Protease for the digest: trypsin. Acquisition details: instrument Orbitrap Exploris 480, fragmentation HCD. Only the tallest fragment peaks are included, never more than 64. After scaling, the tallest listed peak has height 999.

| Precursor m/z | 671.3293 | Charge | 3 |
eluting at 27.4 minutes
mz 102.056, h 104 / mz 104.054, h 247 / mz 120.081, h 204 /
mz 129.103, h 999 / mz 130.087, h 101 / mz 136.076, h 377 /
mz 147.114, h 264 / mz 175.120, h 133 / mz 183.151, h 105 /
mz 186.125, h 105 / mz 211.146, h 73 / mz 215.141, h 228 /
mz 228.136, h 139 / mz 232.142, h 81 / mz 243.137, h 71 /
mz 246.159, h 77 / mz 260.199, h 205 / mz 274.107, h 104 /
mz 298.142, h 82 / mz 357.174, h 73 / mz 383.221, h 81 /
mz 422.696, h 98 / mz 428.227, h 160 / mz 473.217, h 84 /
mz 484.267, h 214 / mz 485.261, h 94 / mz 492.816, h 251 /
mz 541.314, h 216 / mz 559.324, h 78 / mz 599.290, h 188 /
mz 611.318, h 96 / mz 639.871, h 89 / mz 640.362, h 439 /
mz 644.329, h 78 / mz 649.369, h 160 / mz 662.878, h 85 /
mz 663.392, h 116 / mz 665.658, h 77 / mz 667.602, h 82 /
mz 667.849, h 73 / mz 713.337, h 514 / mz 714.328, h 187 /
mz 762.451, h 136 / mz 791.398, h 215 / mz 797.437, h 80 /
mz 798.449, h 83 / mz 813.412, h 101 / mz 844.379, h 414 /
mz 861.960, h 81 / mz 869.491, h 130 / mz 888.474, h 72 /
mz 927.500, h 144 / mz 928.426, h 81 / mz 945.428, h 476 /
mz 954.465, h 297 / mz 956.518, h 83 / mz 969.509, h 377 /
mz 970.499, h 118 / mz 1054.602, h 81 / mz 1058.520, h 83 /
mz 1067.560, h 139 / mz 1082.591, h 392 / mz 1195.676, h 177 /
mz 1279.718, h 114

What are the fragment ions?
{"102.056": "E immonium", "104.054": "M immonium", "120.081": "F immonium", "136.076": "Y immonium", "175.120": "y1", "246.159": "y2", "274.107": "b3", "357.174": "y6 2+", "383.221": "y3", "422.696": "y7 2+", "473.217": "y8 2+", "484.267": "y4", "599.290": "y5", "644.329": "b6", "665.658": "precursor-NH3 3+", "713.337": "y6", "791.398": "b7", "813.412": "y13 2+", "844.379": "y7", "945.428": "y8", "954.465": "b8", "1058.520": "y9", "1067.560": "b9"}

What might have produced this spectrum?
- GDTLKEFYLTMNDTHAR (0.99)

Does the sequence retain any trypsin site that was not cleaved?
Total missed: 1 (after K5).

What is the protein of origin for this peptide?
Chemotaxis protein (C3Y92_11830, A0A4P6HL56, Solidesulfovibrio carbinolicus), residues 612 to 628.

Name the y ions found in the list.
y1, y2, y3, y4, y5, y6, y7, y8, y9 and y13.